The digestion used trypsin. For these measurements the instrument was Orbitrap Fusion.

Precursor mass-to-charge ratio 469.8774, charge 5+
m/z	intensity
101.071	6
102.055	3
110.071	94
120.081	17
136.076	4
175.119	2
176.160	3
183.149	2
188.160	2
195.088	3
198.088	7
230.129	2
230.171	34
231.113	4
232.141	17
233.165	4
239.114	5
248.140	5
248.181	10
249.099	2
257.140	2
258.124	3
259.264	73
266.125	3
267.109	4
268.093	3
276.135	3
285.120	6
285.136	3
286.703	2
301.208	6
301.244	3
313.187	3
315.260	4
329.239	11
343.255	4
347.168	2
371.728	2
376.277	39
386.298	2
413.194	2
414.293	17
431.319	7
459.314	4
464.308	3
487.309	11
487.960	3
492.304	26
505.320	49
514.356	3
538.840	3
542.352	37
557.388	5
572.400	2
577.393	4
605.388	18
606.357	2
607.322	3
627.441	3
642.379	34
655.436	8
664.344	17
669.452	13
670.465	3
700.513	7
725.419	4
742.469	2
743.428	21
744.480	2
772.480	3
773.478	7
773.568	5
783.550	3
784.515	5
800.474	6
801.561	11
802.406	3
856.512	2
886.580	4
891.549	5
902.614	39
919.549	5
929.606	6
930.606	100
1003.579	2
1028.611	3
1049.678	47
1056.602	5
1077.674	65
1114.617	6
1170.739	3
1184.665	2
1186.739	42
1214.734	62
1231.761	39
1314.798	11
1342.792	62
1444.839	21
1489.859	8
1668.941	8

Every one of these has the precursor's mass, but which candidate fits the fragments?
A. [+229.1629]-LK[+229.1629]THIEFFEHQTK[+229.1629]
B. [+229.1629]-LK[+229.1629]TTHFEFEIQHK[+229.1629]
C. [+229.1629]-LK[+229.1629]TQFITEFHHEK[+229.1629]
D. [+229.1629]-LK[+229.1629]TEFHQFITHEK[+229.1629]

Candidate D, [+229.1629]-LK[+229.1629]TEFHQFITHEK[+229.1629].

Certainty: 99%
Peak labels: y1 (376.277), y2 (505.320), y3 (642.379), y4 (743.428), y5 (856.512), y6 (1003.579), b1 (343.255), b2 (700.513), b3 (801.561), b4 (930.606), b5 (1077.674), b6 (1214.734), b7 (1342.792), b8 (1489.859), y2-H2O (487.309), y4-H2O (725.419), y7-NH3 (1114.617), b3-H2O (783.550), a1 (315.260), a3 (773.568), a4 (902.614), a5 (1049.678), a6 (1186.739), a7 (1314.798), int(TH) (239.114), int(QF-CO) (248.140), int(HE-H2O) (249.099), int(FH-CO) (257.140), int(HQ) (266.125), int(HE) (267.109), int(QF) (276.135), int(FH) (285.136), int(FHQ) (413.194), int(K[+229.1629]T-CO) (431.319), int(K[+229.1629]T) (459.314), imm(Q) (101.071), imm(E) (102.055), imm(H) (110.071), imm(F) (120.081), intact tag (230.171)
Probably co-isolated: [+229.1629]-VYIHGFLDGR [z=3] - y1 (175.119), y2 (232.141), y3 (347.168), b2 (492.304), b3 (605.388), y5 (607.322), y6 (664.344)